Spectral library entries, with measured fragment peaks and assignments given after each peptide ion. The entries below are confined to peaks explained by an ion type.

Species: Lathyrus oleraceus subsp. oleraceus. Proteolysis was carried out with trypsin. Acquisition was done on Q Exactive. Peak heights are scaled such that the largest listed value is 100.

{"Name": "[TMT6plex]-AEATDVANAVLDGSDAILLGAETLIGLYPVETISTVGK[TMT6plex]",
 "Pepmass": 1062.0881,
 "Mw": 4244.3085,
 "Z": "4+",
 "productMz": [136.0757, 169.1335, 171.1128, 186.0874, 197.1285, 215.1391, 229.1185, 230.1701, 261.1228, 284.1966, 300.1559, 326.1708, 371.1914, 376.2755, 427.2188, 430.2515, 433.2972, 489.2328, 532.3660, 540.3022, 602.3344, 633.4129, 717.3615, 720.4450, 816.4306, 833.5309, 887.4672, 934.5786, 1001.5117, 1055.5247, 1072.5477, 1154.5913, 1171.6167, 1259.7433, 1284.6959, 1399.7274, 1422.8005, 1423.8156, 1592.9097, 1640.7952, 1711.8334, 1729.8467],
 "int": [4.35, 8.98, 2.96, 6.12, 8.98, 2.92, 2.28, 8.40, 2.37, 4.06, 2.58, 13.53, 2.92, 8.70, 8.14, 4.18, 48.19, 2.95, 13.43, 2.60, 3.12, 10.89, 45.92, 28.49, 26.83, 6.67, 50.00, 7.02, 34.42, 4.23, 100.00, 4.89, 49.90, 20.59, 13.35, 3.99, 2.76, 3.46, 2.21, 2.89, 3.29, 4.86],
 "assignment": ["imm(Y)", "int PV-CO", "int VA", "int AN", "int PV", "int TL", "int LD", "tag ion", "int YP", "int AVL", "int DAI", "int PVE", "int LGAE", "y1+", "int PVET", "b2+", "y2+", "int YPVE", "y3+", "int PVETI", "b4+", "y4+", "b5+", "y5+", "b6+", "y6+", "b7+", "y7+", "b8+", "b9-NH3+", "b9+", "b10-NH3+", "b10+", "y10+", "b11+", "b12+", "y11+", "y11+ isotope", "y13+", "b15-H2O+", "b16-H2O+", "b16+"]}
Estimated probability: 0.99

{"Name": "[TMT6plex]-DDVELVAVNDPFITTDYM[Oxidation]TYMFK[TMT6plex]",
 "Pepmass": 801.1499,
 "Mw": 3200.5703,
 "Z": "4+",
 "productMz": [120.0810, 136.0757, 143.1176, 171.1128, 185.0922, 213.0872, 214.1182, 215.1386, 217.1335, 230.0775, 230.1701, 237.1233, 245.1284, 265.1183, 300.1190, 318.1297, 327.1299, 329.1456, 345.1965, 358.2123, 360.1549, 376.2753, 400.1824, 460.2241, 523.3442, 531.2973, 559.2921, 654.3846, 660.3389, 675.3345, 688.3348, 783.4137, 817.4481, 872.4952, 900.4869, 918.4965, 971.5248, 1001.5316, 1070.5892, 1164.5917, 1299.6638, 1380.6733, 1481.7236],
 "int": [11.20, 20.25, 6.36, 4.79, 3.62, 2.75, 2.37, 2.17, 19.63, 5.10, 20.10, 3.59, 23.28, 2.22, 2.33, 2.96, 3.72, 2.60, 4.82, 5.57, 5.66, 29.64, 2.85, 27.39, 47.73, 2.33, 17.27, 34.16, 8.83, 3.14, 100.00, 2.70, 15.31, 3.41, 44.36, 10.52, 28.98, 5.67, 3.88, 4.44, 3.49, 2.32, 2.34],
 "assignment": ["imm(F)", "imm(Y)", "int VA-CO", "int VA", "int DP-CO", "int DP", "int VN", "int IT", "int PF-CO", "int ND", "tag ion", "int TY-CO", "int PF", "int TY", "int TTD-H2O", "int TTD", "int NDP", "int VND", "b1+", "int PFI", "int DPF", "y1+", "int AVND", "b2+", "y2+", "a3+", "b3+", "y3+", "a4+", "int PFITTD", "b4+", "b5-H2O+", "y4+", "a6+", "b6+", "y5+", "b7+", "y6-CH4SO+", "b8+", "y7-CH4SO+", "b10+", "y9-CH4SO+", "y10-CH4SO+"]}
Estimated probability: 0.99